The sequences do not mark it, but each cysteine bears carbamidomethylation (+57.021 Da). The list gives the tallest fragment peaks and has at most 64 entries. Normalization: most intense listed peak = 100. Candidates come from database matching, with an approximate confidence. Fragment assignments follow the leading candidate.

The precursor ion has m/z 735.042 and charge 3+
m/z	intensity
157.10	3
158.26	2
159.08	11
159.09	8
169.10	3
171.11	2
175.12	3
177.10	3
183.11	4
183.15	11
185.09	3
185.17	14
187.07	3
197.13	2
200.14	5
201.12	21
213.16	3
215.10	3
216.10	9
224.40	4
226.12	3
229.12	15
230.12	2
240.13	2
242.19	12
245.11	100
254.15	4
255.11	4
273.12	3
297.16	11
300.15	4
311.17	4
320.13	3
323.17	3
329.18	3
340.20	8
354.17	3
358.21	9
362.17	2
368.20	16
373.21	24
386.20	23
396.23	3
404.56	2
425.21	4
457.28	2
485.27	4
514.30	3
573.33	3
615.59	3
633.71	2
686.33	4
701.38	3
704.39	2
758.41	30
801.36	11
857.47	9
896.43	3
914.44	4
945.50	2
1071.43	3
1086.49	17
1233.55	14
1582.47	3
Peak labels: 245.11 y2 +PE, 373.21 y3 +K, 573.33 y5 +SL, 701.38 y7 +GA, 758.41 y8 +G, 857.47 y9 +V, 229.12 b2 +DL, 300.15 b3 +A, 686.33 b6 +KEE, 801.36 b7 +D, 914.44 b8 +I, 1086.49 b10 +DG, 1233.55 b11 +F, 896.43 b8-H2O, 201.12 a2, 157.10 int. VG, 159.08 int. AS, 185.17 int. LV-CO, 200.14 int. AK, 213.16 int. LV, 216.10 int. GAS, 242.19 int. LK, 273.12 int. GGAS, 311.17 int. AKE-H2O, 320.13 int. DGF, 329.18 int. AKE
Interpretation: DLAKEEDIDGFLVGGASLKPE
Certainty: 99%
Bonds covered: 13 of 20; Organism: Sordaria macrospora; Precursor neutral mass: 2202.104 Da; Residues the ladder does not order: D1-L2, K4-E6, D9-G10, G15-A16, S17-L18, P20-E21

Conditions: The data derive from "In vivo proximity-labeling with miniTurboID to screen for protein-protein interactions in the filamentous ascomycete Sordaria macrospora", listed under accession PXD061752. The sample was prepared from Sordaria macrospora. Mycelium grown 3 days in BMM, biotin pulse; lysis, Strep-Tactin affinity capture of biotinylated proteins, SDS-PAGE, in-gel trypsin digestion, C18 StageTips; nanoLC C18 on Q Exactive HF, data-dependent top10 HCD; MaxQuant LFQ. Conditions of this sample: material: mycelium, biotin affinity-enriched proteins; medium: Biomalt maize medium. Protease for the digest: trypsin. Acquisition instrument: Q Exactive HF. Note that fragments of known charge are reported as if singly charged.